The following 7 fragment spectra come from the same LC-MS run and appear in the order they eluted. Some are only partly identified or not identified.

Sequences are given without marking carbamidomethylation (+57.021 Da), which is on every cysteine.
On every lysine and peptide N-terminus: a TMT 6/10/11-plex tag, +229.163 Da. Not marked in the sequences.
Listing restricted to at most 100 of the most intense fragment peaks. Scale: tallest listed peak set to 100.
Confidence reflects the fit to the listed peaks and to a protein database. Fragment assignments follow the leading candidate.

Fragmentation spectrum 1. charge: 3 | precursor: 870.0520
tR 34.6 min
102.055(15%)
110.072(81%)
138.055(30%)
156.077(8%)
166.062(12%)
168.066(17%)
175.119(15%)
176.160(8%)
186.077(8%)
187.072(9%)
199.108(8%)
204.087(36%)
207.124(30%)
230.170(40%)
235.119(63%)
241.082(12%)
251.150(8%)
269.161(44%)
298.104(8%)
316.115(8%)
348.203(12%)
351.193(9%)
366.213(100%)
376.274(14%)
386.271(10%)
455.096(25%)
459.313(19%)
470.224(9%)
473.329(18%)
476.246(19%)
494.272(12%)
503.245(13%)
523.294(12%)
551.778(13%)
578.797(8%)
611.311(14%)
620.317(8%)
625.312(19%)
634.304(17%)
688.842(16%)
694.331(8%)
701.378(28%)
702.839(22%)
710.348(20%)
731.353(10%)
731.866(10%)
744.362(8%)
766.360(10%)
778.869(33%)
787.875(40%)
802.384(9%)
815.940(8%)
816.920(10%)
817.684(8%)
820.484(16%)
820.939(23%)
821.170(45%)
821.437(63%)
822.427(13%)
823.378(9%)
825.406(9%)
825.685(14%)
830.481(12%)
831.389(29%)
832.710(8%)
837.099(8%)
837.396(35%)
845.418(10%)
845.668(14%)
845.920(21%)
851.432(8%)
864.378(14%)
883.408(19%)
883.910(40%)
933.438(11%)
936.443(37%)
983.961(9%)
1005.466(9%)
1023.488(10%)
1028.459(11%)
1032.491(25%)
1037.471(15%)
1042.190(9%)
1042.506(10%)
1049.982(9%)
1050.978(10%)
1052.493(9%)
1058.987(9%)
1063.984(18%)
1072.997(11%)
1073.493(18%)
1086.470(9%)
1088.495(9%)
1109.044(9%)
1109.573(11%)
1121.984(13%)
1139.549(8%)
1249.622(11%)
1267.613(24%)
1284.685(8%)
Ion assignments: 269.16 y(2); 366.21 y(3); 494.27 y(5); 710.35 y(7); 936.44 y(9); 386.27 b(1); 701.38 b(4); 351.19 b(4)^2+; 476.25 b(6)^2+; 1139.55 b(8); 1267.61 b(9); 634.30 b(9)^2+; 702.84 b(10)^2+; 1121.98 b(18)^2+; 251.15 y(2)-18; 348.20 y(3)-18; 1005.47 y(10)-98; 694.33 b(10)-17^2+; 744.36 b(11)-18^2+; 787.88 b(12)-98^2+; 1037.47 b(17)-98^2+; 1073.00 b(18)-98^2+; 837.40 parent-98^3+; 864.38 parent-17^3+; 298.10 int. AED-18; 316.12 int. AED; 102.06 imm E; 110.07 imm H; 230.17 cleaved tag; 1073.49 b(18)-98^2+ iso1
Best hit: RAEDSYTSQHTS(+79.97)PESEGAPHL (leaning); else RAEDSYTSQHT(+79.97)SPESEGAPHL (doubtful)
Too few site-determining ions to place the modification firmly.
Protein: Epidermal growth factor receptor kinase substrate 8-like protein 2 (Eps8l2, Q99K30)
Protein's organism: Mus musculus

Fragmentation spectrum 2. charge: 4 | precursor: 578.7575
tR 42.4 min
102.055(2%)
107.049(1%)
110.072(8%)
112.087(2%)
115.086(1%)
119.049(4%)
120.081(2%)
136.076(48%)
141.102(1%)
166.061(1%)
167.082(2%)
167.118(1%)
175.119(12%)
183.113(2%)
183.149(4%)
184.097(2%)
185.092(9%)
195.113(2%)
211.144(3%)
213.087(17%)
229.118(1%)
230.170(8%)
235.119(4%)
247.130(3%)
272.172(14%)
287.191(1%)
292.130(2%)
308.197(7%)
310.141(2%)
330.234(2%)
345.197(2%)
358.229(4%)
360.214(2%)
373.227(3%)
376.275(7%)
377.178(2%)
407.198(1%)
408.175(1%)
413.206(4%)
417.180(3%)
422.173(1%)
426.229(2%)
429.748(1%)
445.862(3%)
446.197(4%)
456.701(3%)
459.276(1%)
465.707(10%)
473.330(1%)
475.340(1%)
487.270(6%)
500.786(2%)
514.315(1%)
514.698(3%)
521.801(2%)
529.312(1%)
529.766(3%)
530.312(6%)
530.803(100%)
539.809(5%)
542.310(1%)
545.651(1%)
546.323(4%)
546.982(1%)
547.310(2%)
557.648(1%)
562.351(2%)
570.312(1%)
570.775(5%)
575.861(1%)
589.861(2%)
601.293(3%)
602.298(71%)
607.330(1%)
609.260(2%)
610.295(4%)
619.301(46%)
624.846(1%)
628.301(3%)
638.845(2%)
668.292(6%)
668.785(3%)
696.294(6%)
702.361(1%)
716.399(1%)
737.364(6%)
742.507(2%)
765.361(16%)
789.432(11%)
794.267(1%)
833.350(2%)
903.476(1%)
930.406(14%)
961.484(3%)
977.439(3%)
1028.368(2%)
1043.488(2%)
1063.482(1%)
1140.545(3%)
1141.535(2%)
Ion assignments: 175.12 y(1); 377.18 y(3); 794.27 y(6); 514.70 y(8)^2+; 668.29 y(11)^2+; 445.86 y(11)^3+; 609.26 y(15)^3+; 287.19 b(1); 358.23 b(2); 487.27 b(3); 602.30 b(4); 765.36 b(5); 977.44 b(7); 446.20 y(4)-98; 696.29 y(6)-98; 833.35 y(7)-98; 417.18 y(7)-98^2+; 930.41 y(8)-98; 465.71 y(8)-98^2+; 1043.49 y(9)-98; 1140.55 y(10)-98; 570.78 y(10)-98^2+; 619.30 y(11)-98^2+; 330.23 a(2); 459.28 a(3); 737.36 a(5); 167.12 int. PP-28; 183.15 int. PL-28; 185.09 int. PD-28; 195.11 int. PP; 211.14 int. PL; 213.09 int. PD; 235.12 int. PH; 308.20 int. PPL; 310.14 int. PDP; 542.31 int. PPLPH; 102.06 imm E; 110.07 imm H; 112.09 imm R-17; 136.08 imm Y; 230.17 cleaved tag
Best hit: GAEDYPDPPLPHSYS(+79.97)SDR (fairly confident); else GAEDYPDPPLPHSYSS(+79.97)DR (doubtful); else GAEDYPDPPLPHS(+79.97)YSSDR (doubtful)
Too few site-determining ions to place the modification firmly.
Formula: C95[13C]4H144N24[15N]O37P
Monoisotopic mass: 2310.9997 Da
Cleavages seen: 10 of 17
Protein: Sorbin and SH3 domain-containing protein 2 (Sorbs2, Q3UTJ2)
Protein's organism: Mus musculus

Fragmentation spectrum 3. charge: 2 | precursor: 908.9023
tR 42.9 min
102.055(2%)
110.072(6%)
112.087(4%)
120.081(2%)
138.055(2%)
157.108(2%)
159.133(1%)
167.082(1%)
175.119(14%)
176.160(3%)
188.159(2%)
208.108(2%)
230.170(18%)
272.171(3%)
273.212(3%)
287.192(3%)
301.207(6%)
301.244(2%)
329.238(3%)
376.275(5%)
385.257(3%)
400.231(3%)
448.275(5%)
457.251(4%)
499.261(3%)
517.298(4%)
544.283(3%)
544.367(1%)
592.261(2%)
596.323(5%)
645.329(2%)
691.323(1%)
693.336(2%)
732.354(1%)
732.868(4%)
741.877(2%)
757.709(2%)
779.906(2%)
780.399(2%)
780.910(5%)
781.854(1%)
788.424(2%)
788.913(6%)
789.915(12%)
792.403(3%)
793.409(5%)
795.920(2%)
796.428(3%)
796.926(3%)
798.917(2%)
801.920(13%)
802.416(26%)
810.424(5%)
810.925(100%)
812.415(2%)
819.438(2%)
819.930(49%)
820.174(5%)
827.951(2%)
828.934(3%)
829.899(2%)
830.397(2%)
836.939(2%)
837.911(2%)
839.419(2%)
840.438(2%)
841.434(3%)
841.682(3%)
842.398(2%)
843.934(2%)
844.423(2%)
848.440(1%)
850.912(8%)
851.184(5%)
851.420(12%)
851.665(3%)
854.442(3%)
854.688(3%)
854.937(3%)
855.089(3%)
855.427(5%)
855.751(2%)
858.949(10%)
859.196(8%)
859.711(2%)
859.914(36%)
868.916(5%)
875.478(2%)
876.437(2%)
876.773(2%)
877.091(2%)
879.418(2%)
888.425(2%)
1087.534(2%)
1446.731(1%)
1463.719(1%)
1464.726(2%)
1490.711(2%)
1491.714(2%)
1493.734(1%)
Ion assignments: 175.12 y(1); 400.23 y(4); 457.25 y(5); 544.28 y(6); 645.33 y(7); 792.40 y(8); 301.21 b(1); 448.28 b(2); 157.11 y(1)-18; 517.30 b(3)-98; 273.21 a(1); 859.91 parent-98^2+; 112.09 imm R-17; 120.08 imm F; 230.17 cleaved tag
Best hit: AFS(+79.97)S(+79.97)RSFTSGPGAR (leaning); else AFS(+79.97)SRS(+79.97)FTSGPGAR (doubtful); else AFSS(+79.97)RS(+79.97)FTSGPGAR (doubtful)
Too few site-determining ions to place the modification firmly.
Protein: Keratin, type II cytoskeletal 8 (Krt8, P11679)
Protein's organism: Mus musculus

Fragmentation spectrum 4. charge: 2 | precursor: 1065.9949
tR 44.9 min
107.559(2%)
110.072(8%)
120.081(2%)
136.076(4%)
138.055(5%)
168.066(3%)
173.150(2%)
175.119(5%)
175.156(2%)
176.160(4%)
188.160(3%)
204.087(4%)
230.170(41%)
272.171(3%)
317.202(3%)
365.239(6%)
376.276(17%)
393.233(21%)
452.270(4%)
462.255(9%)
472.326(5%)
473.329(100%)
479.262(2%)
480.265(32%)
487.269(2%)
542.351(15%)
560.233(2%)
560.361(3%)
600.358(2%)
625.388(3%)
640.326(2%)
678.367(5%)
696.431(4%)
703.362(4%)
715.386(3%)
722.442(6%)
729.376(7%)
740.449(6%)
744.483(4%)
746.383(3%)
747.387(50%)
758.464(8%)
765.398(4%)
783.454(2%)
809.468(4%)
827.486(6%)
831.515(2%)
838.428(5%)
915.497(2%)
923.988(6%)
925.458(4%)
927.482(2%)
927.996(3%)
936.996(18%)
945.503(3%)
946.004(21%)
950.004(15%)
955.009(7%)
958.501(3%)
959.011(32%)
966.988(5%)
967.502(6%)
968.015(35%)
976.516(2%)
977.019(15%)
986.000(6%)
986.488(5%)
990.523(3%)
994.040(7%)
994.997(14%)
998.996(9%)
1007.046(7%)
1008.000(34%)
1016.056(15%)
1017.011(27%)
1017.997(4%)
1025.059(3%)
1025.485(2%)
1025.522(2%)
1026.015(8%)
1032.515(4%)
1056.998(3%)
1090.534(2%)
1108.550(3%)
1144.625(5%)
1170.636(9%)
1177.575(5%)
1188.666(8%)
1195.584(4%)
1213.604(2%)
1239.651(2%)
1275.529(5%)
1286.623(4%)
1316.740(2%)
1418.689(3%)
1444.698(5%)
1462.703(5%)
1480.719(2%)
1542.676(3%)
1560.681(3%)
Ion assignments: 376.28 y(1); 473.33 y(2); 640.33 y(3); 838.43 y(5); 925.46 y(6); 1286.62 y(9); 393.23 b(1); 480.27 b(2); 678.37 b(4); 542.35 y(3)-98; 740.45 y(5)-98; 827.49 y(6)-98; 462.26 b(2)-18; 747.39 b(5)-98; 1108.55 b(8)-98; 1195.58 b(9)-98; 1560.68 b(12)-98; 365.24 a(1); 452.27 a(2); 1017.01 parent-98^2+; 136.08 imm Y; 230.17 cleaved tag
Best hit: YSPTS(+79.97)PTYSPTS(+79.97)PK (fairly confident)
Formula: C84[13C]8H143N17[15N]2O34P2
Monoisotopic mass: 2129.9729 Da
Cleavages seen: 9 of 13
Protein: DNA-directed RNA polymerase II subunit RPB1 (Polr2a, P08775)
Protein's organism: Mus musculus

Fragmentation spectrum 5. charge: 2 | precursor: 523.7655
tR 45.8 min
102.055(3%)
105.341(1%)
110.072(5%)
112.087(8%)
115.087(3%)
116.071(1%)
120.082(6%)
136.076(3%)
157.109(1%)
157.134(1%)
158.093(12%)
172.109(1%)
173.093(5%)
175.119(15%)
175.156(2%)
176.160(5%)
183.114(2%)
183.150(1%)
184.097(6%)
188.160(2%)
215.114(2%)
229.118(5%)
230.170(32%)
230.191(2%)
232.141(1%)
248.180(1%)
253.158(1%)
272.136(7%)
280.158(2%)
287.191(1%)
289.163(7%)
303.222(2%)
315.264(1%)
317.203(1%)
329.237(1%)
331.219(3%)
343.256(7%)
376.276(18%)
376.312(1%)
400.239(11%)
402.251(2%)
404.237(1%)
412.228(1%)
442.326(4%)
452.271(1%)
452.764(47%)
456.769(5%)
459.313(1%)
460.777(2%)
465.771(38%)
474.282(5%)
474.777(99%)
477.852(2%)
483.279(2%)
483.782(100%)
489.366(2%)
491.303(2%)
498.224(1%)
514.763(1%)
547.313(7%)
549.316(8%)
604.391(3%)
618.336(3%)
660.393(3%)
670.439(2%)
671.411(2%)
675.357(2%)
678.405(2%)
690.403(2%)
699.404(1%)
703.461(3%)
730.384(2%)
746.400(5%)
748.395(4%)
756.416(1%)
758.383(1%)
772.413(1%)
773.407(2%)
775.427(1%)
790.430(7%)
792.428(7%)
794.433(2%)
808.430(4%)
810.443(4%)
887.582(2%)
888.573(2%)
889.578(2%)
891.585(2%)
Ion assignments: 175.12 y(1); 232.14 y(2); 289.16 y(3); 402.25 y(4); 549.32 y(5); 331.22 b(1); 498.22 b(2); 758.38 b(4); 157.11 y(1)-18; 158.09 y(1)-17; 215.11 y(2)-17; 272.14 y(3)-17; 618.34 y(6)-98; 400.24 b(2)-98; 547.31 b(3)-98; 660.39 b(4)-98; 303.22 a(1); 474.78 parent-98^2+; 514.76 parent-18^2+; 112.09 imm R-17; 120.08 imm F; 230.17 cleaved tag
Best hit: TS(+79.97)FLGGR (confident)
Formula: C40[13C]4H73N11[15N]O15P
Monoisotopic mass: 1045.5161 Da
Cleavages seen: 6 of 6
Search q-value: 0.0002
Protein: Protein ABHD15 (Abhd15, Q5F2F2)
Protein's organism: Mus musculus

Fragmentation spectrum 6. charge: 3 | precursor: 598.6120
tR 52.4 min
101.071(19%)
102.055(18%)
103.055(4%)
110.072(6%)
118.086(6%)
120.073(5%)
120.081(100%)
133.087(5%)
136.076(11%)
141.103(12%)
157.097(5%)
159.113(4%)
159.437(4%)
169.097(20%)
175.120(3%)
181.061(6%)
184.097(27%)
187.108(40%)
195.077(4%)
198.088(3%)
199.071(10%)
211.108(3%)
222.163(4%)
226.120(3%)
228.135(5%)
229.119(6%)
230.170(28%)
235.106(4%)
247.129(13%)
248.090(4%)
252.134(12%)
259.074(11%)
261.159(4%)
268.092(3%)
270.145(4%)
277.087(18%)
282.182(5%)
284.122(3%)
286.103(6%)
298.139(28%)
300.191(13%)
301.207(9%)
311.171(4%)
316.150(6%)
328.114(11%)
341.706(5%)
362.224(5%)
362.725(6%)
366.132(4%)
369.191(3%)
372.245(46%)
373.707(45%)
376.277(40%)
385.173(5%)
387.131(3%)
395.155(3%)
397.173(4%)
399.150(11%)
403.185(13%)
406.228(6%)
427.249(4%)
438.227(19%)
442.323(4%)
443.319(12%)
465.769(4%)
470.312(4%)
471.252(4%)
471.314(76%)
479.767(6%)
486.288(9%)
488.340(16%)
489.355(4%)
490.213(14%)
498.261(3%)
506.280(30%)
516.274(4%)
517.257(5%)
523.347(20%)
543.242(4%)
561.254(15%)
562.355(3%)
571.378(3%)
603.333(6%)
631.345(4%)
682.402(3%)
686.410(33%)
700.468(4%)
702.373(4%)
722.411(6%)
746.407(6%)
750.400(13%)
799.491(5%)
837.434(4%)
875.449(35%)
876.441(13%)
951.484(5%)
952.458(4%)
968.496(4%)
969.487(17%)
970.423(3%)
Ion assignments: 118.09 y(1); 301.21 b(1); 372.25 b(2); 471.31 b(3); 746.41 b(5); 875.45 b(6); 187.11 y(2)-98; 316.15 y(3)-98; 403.19 y(4)-98; 490.21 y(5)-98; 561.25 y(6)-98; 443.32 a(3); 101.07 imm Q; 102.06 imm E; 120.08 imm F; 230.17 cleaved tag
Best hit: AAVQM(+15.99)EFLASSES(+79.97)V (fairly confident); else AAVQM(+15.99)EFLASS(+79.97)ESV (doubtful)
Too few site-determining ions to place the modification firmly.
Formula: C71[13C]4H122N16[15N]O29PS
Monoisotopic mass: 1792.8157 Da
Cleavages seen: 6 of 13
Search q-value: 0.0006
Protein: Solute carrier family 2, facilitated glucose transporter member 2 (Slc2a2, P14246)
Protein's organism: Mus musculus

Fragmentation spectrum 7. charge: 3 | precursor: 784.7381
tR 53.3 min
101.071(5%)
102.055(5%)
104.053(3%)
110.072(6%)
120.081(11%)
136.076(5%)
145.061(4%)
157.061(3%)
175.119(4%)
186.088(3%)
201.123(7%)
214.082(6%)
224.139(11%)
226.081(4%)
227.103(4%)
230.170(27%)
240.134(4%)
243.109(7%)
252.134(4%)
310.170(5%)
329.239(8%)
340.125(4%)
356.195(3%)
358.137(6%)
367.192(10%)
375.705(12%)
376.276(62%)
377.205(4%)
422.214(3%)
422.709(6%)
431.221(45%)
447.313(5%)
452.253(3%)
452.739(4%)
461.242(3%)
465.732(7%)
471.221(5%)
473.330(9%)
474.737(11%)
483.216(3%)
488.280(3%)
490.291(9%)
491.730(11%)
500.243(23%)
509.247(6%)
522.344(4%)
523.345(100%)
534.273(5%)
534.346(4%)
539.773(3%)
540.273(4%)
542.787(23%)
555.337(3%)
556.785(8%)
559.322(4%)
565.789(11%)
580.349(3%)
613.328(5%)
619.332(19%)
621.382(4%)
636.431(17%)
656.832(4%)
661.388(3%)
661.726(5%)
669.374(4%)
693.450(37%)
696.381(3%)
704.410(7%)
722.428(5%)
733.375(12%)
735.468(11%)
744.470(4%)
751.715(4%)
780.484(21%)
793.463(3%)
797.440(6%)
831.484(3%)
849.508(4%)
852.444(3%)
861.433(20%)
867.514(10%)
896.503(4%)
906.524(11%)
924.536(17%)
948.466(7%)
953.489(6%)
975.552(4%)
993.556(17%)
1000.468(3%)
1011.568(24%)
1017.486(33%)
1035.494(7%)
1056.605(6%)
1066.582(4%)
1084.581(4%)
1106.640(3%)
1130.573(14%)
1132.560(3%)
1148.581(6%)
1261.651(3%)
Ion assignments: 376.28 y(1); 523.35 y(2); 636.43 y(3); 693.45 y(4); 780.48 y(5); 867.51 y(6); 924.54 y(7); 1011.57 y(8); 377.21 b(1); 490.29 b(2); 619.33 b(3); 733.38 b(4); 861.43 b(5); 948.47 b(6); 849.51 y(6)-18; 906.52 y(7)-18; 993.56 y(8)-18; 1106.64 y(9)-18; 555.34 b(3)-64; 669.37 b(4)-64; 797.44 b(5)-64; 1017.49 b(7)-98; 1130.57 b(8)-98; 145.06 int. SG; 201.12 int. LS; 243.11 int. NQ; 101.07 imm Q; 102.06 imm E; 104.05 imm M; 120.08 imm F; 230.17 cleaved tag
Best hit: M(+15.99)LENQSS(+79.97)LLSGSSGIFK (leaning); else M(+15.99)LENQSSLLS(+79.97)GSSGIFK (doubtful)
Too few site-determining ions to place the modification firmly.
Protein: Monocarboxylate transporter 10 (Slc16a10, Q3U9N9)
Protein's organism: Mus musculus

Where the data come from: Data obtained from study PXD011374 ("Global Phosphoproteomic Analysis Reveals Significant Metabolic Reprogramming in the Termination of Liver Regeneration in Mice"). The sample was prepared from Mus musculus. Experimental condition: material: liver; extract: phosphopeptides (IMAC enrichment). Proteins were subjected to digestion with trypsin. Fragment spectra were generated by HCD and measured on Q Exactive Plus.